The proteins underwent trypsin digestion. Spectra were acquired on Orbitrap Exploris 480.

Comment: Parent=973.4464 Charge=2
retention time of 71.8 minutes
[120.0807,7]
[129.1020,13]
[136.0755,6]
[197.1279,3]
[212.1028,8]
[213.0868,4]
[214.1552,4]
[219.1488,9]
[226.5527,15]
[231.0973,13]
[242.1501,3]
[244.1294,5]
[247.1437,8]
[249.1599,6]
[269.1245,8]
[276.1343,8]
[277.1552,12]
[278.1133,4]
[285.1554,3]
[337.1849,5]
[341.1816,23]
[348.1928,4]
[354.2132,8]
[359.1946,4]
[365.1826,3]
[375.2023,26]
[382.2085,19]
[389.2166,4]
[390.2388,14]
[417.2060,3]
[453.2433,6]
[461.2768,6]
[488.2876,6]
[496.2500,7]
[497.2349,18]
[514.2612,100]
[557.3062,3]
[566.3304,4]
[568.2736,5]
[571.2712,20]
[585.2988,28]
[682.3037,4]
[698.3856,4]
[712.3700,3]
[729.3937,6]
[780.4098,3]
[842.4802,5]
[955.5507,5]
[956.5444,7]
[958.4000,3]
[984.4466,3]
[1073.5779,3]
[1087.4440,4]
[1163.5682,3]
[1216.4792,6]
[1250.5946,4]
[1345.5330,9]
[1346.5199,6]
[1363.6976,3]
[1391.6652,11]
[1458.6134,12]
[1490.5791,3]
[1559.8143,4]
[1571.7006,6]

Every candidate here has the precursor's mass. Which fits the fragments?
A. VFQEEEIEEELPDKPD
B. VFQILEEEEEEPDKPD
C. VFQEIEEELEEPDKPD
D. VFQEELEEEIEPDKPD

Result: B, VFQILEEEEEEPDKPD.

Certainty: 0.99
Matched peaks:
120.0807 imm. F
213.0868 y(2)-H2O
219.1488 a(2)
231.0973 y(2)
247.1437 b(2)
341.1816 y(3)-H2O
359.1946 y(3)
375.2023 b(3)
389.2166 int. FQI
488.2876 b(4)
571.2712 y(5)
682.3037 y(6)-H2O
958.4000 y(8)
1087.4440 y(9)
1216.4792 y(10)
1345.5330 y(11)
1458.6134 y(12)
1571.7006 y(13)